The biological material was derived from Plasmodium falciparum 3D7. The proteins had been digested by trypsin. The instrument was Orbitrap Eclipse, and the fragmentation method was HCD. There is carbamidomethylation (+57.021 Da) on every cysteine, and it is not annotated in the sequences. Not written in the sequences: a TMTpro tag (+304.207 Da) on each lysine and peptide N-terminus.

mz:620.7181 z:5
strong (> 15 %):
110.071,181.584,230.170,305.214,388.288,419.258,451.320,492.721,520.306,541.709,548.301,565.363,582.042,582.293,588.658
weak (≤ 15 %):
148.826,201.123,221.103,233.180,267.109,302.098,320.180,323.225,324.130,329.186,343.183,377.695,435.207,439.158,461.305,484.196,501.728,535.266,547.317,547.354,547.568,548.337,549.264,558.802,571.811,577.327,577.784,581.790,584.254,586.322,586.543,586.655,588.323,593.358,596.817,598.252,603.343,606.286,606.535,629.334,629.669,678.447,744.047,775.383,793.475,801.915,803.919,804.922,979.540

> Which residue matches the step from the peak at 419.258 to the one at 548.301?
Observed 129.043, residue mass 129.043, matched to glutamate (E).

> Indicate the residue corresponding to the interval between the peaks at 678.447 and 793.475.
The interval measures 115.028 and matches aspartate (D), residue mass 115.027.

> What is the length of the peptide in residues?
Residues: 18.

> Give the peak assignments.
451.320 y1 +K; 565.363 y2 +N; 678.447 y3 +I; 793.475 y4 +D; 979.540 y6 +GE; 558.802 y7++ +H; 419.258 b1 +N; 548.301 b2 +E; 343.183 b3++ +H; 484.196 b5++ +S(ph)D; 541.709 b6++ +D; 598.252 b7++ +I; 547.354 y2-H2O; 548.337 y2-NH3; 377.695 b4-H3PO4++; 435.207 b5-H3PO4++; 492.721 b6-H3PO4++; 549.264 b7-H3PO4++; 520.306 a2; 267.109 internal EH; 302.098 internal GED; 324.130 internal EHG; 439.158 internal HGED; 110.071 Imm-H; 305.214 cleaved tag

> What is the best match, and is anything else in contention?
NEHS(ph)DDIIKNEHGEDINK
Confidence: very strong, 99%

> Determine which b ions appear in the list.
b1, b2, b3, b5, b6 and b7.

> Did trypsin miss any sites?
The chain stayed uncut after K9, which makes 1.

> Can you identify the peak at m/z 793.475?
At m/z 793.475: y4, corresponding to the last 4 residues (DINK), charge 1+.